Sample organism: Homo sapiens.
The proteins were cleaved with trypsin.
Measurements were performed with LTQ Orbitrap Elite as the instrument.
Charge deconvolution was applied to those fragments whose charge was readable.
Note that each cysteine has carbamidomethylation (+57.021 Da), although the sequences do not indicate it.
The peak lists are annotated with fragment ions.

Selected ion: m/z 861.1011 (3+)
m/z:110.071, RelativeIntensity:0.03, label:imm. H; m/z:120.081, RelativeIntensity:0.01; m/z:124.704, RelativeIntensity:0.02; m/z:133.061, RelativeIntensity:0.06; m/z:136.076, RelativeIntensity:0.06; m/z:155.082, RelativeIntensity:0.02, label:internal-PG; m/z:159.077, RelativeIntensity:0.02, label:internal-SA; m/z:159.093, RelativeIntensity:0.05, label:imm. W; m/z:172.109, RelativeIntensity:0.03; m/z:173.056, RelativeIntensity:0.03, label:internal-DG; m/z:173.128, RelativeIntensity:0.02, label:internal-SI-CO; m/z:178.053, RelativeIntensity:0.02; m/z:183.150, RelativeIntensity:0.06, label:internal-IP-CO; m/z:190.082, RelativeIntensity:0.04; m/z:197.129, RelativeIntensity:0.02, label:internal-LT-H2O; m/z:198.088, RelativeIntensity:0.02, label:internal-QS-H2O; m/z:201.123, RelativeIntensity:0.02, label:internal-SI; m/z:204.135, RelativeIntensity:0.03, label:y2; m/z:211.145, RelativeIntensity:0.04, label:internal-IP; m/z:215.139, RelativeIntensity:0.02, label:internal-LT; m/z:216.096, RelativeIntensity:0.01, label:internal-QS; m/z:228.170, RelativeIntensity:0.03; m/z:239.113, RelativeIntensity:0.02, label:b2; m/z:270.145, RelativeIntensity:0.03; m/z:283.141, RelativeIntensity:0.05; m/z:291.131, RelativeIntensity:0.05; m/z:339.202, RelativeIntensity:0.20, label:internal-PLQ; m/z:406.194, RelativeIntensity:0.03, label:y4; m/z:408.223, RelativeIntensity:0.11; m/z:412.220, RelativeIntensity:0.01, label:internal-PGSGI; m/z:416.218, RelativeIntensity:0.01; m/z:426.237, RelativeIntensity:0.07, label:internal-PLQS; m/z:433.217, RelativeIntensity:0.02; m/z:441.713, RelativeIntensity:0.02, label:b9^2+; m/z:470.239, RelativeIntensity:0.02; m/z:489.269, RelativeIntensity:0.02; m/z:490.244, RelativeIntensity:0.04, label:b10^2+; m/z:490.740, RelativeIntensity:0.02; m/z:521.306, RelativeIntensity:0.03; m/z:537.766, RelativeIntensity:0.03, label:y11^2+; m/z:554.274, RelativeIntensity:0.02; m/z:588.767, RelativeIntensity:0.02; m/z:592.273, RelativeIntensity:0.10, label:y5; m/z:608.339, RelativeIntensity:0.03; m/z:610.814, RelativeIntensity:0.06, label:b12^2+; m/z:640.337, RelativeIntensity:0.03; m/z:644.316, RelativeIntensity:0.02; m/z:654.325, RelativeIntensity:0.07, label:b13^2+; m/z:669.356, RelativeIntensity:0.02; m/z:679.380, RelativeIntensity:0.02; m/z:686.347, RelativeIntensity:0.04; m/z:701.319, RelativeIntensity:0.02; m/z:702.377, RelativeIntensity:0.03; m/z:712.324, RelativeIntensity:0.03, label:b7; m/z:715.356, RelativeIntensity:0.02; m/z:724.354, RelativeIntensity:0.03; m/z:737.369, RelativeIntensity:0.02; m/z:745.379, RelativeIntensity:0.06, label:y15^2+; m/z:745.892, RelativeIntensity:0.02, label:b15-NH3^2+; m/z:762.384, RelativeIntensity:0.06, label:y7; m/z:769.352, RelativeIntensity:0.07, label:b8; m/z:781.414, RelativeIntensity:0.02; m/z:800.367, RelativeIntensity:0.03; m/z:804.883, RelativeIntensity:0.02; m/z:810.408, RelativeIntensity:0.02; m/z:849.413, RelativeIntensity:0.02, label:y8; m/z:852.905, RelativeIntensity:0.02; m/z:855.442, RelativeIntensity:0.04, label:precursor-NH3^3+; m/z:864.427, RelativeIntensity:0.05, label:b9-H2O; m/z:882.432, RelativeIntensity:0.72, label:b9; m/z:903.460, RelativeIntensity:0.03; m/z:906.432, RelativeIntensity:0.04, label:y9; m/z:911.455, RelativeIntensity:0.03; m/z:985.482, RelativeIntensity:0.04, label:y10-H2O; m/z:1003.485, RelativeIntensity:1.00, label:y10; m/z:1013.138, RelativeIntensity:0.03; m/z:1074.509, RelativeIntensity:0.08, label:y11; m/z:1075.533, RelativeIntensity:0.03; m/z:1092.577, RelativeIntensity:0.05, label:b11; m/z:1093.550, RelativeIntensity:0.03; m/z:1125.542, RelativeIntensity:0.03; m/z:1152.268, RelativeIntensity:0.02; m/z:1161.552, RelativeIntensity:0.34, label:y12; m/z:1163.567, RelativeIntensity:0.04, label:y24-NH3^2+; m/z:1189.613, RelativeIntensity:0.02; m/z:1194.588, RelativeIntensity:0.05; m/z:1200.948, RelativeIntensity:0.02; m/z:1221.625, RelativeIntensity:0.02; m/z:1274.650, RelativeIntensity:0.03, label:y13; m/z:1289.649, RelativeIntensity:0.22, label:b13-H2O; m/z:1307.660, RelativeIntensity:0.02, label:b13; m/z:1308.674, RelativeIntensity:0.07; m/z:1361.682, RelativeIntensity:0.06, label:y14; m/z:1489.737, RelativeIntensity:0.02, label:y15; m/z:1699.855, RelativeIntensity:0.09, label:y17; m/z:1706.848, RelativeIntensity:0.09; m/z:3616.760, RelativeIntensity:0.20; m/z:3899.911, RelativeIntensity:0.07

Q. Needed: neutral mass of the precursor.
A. 2580.281 Da, the result of (m/z minus 1.00728) times 3.

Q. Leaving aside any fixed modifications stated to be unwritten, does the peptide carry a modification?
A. Negative.

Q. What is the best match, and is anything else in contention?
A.
  THSGLTDGIPLQSISAPGSGIWSDGK (99%)

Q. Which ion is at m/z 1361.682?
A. The m/z 1361.682 peak is y14, meaning the last 14 residues (SISAPGSGIWSDGK), charge 1+.

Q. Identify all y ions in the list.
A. y2, y4, y5, y7, y8, y9, y10, y11, y12, y13, y14, y15 and y17.

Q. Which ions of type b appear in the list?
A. b2, b7, b8, b9, b10, b11, b12 and b13.

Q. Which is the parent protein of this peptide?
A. CCR4-NOT transcription complex subunit 1 (CNOT1, A5YKK6), residues 300 to 325.